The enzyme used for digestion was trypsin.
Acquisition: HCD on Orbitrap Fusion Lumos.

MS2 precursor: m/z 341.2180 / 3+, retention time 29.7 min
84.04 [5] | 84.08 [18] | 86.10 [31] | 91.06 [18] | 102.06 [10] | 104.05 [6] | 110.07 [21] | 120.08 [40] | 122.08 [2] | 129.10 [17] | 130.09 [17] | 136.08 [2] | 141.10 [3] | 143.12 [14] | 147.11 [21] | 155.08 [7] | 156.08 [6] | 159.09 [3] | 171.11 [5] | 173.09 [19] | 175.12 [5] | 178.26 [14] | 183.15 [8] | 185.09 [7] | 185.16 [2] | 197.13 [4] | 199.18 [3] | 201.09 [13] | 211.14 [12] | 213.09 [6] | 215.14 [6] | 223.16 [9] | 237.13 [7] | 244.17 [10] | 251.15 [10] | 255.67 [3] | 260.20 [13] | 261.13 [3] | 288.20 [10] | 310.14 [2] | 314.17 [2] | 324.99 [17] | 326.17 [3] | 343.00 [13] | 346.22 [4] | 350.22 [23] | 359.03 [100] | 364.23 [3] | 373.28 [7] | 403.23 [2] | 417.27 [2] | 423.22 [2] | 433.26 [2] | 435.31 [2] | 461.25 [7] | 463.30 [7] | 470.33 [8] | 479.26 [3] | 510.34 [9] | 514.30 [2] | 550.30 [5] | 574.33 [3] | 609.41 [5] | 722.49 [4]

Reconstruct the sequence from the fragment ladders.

Precursor (3+) at m/z 341.2180: neutral mass 1020.632 Da.

y series from the C-terminal end, starting value H2O + H+ (19.018):
y1 147.11: +128.09 = K
y2 260.20: +113.09 = L/I
y3 373.28: +113.08 = L/I
y4 510.34: +137.06 = H
y5 609.41: +99.07 = V
y6 722.49: +113.08 = L/I
Subtract the last y ion from the whole peptide (MH+): 299.15 = tentatively L/I + W, order unknown

Together the steps give [299.15 Da]LVHLLK, with each open stretch written as its mass. L is written for L/I.

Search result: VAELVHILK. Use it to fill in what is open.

Gap 299.15 -> VAE (299.148)
Total: 1020.633 Da calculated, 1020.632 Da from the precursor.

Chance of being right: 99%
Matched peaks:
* 147.11 = y1+
* 260.20 = y2+
* 373.28 = y3+
* 510.34 = y4+
* 255.67 = y4++
* 609.41 = y5+
* 722.49 = y6+
* 171.11 = b2+
* 129.10 = y1-H2O+
* 130.09 = y1-NH3+
* 417.27 = y7-H2O++
* 143.12 = a2+
* 314.17 = internal-AEL
* 350.22 = internal-LVH
* 364.23 = internal-HIL
* 463.30 = internal-LVHI
* 479.26 = internal-ELVH
* 84.04 = E-H2O immonium
* 84.08 = K-NH3 immonium
* 86.10 = L/I immonium
* 102.06 = E immonium
* 110.07 = H immonium